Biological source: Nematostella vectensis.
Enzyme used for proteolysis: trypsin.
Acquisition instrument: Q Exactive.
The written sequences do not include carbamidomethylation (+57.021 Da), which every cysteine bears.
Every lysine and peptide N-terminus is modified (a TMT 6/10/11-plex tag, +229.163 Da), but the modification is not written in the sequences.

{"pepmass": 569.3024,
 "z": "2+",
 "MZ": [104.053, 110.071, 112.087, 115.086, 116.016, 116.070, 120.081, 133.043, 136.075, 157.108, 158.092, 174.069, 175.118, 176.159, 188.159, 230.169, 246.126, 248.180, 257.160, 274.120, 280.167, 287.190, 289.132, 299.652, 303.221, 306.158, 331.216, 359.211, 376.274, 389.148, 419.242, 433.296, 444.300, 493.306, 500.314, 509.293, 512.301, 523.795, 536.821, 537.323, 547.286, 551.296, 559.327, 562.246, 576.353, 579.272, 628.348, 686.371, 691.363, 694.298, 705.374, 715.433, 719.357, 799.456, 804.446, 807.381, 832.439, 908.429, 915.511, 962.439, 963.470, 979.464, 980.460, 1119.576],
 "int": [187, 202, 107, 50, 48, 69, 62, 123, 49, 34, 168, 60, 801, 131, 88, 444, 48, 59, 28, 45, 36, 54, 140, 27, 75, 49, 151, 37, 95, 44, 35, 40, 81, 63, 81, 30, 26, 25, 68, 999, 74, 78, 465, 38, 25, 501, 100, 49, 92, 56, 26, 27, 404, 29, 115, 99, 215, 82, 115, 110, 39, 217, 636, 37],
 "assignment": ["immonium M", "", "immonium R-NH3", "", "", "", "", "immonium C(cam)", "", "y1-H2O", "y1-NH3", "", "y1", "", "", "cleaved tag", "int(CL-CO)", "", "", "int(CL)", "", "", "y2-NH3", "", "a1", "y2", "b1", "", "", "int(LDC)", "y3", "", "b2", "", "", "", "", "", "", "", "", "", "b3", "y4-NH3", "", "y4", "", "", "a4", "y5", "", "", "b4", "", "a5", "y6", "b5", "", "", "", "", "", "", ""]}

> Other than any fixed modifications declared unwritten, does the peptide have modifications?
No modifications to list.

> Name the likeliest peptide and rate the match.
{"TLDCLMR": 0.99}

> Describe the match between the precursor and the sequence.
The theoretical m/z is 569.3015, which gives an error of +1.5 ppm.

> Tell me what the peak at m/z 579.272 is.
Ion y4 is the peak at m/z 579.272: the last 4 residues (CLMR), charge 1+.

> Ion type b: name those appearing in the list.
b1, b2, b3, b4 and b5.